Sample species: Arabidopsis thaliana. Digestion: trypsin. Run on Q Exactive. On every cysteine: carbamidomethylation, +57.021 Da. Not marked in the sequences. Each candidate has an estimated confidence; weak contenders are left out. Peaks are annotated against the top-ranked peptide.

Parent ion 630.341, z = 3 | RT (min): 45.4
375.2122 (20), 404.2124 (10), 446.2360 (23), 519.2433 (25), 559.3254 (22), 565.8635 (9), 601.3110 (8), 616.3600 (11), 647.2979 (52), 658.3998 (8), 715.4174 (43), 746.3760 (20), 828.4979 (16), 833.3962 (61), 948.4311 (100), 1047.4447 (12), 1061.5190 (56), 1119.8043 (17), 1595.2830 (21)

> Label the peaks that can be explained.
{"y3 +QEK": 404.2124, "y4 +D": 519.2433, "y5 +Q": 647.2979, "y6 +V": 746.3760, "y7 +S": 833.3962, "y8 +D": 948.4311, "y9 +L": 1061.5190, "b4": 446.2360, "b5 +L": 559.3254, "b6 +V": 658.3998, "b7 +G": 715.4174, "b8 +I": 828.4979}

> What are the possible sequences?
FVQALVGILDSVQDQEK (prob. 0.99)